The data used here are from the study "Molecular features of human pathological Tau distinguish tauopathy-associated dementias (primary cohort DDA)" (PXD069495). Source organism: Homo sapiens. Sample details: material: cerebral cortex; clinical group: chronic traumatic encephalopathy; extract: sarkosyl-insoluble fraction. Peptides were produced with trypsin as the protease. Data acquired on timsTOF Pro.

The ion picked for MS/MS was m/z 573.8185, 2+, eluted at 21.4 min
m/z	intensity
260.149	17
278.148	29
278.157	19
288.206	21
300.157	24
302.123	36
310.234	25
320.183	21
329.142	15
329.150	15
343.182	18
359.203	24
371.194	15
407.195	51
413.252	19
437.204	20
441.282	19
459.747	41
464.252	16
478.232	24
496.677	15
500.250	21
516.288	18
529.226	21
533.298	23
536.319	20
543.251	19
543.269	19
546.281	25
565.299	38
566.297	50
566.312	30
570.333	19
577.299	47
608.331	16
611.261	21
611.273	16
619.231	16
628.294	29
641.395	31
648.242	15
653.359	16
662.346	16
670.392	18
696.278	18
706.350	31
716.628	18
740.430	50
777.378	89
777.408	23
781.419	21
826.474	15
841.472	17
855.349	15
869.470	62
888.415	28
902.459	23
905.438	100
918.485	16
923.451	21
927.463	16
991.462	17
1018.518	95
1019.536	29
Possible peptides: {"KLQAEVAEMK": "confident, 99%"}
Calculated monoisotopic mass: 1145.6114 Da
Intensity explained: 41%
Backbone bonds with an ion: 8 of 9
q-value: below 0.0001
Source protein: Kinesin-like protein KIF21B (KIF21B, O75037)
Position in protein: 747-756
Measured neutral mass: 1145.622 Da
Ion assignments: y8 at 905.438 | y9 at 1018.518 | y7 at 777.378 | b8 at 869.470 | y3 at 407.195 | b7 at 740.430 | y5 at 577.299 | prec-NH3++ at 565.299 | y6 at 706.350 | y8-NH3 at 888.415 | y4 at 478.232 | int(AEV) at 300.157 | y2 at 278.157 | b4 at 441.282 | a8 at 841.472 | int(AEVA) at 371.194